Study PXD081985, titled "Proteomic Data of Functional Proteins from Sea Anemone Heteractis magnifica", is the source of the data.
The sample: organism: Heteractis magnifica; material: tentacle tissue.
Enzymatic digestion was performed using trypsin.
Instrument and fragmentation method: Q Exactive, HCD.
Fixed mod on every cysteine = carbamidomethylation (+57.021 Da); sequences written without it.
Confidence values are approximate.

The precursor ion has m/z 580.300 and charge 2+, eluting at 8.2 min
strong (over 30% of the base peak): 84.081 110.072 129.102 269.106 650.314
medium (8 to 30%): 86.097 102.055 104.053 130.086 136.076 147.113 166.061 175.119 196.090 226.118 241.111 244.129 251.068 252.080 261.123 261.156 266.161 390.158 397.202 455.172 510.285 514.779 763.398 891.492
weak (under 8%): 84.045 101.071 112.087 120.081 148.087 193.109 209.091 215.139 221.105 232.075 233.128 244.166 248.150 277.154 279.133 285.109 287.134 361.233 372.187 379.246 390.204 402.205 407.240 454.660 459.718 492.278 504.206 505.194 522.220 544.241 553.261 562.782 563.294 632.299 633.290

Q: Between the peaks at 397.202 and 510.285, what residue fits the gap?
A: The gap comes to 113.083. The residue that fits is leucine or isoleucine (L/I), residue mass 113.084.

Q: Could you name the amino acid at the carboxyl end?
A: Lysine, K.

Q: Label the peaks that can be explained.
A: 147.113 (y1 +K); 261.156 (y2 +N); 553.261 (y4 +YE); 650.314 (y5 +P); 763.398 (y6 +I); 891.492 (y7 +K); 514.779 (y8(2+) +H); 269.106 (b2 +MH); 397.202 (b3 +K); 510.285 (b4 +I); 129.102 (y1-18); 130.086 (y1-17); 244.129 (y2-17); 372.187 (y3-18); 632.299 (y5-18); 633.290 (y5-17); 492.278 (b4-18); 241.111 (a2); 233.128 (PY-28 internal); 261.123 (PY internal); 266.161 (HK internal); 379.246 (HKI internal); 504.206 (PYEN internal); 84.045 (imm(E-18)); 84.081 (imm(K-17)); 86.097 (imm(L/I)); 102.055 (imm(E)); 104.053 (imm(M)); 110.072 (imm(H)); 136.076 (imm(Y))

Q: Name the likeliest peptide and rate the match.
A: MHKIPYENK
P(correct): 0.99

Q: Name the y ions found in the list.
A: y1, y2, y4, y5, y6, y7 and y8.

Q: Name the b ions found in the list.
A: b2, b3 and b4.

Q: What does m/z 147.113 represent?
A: Peak at m/z 147.113, assigned y1: the last residue (K), charge 1+.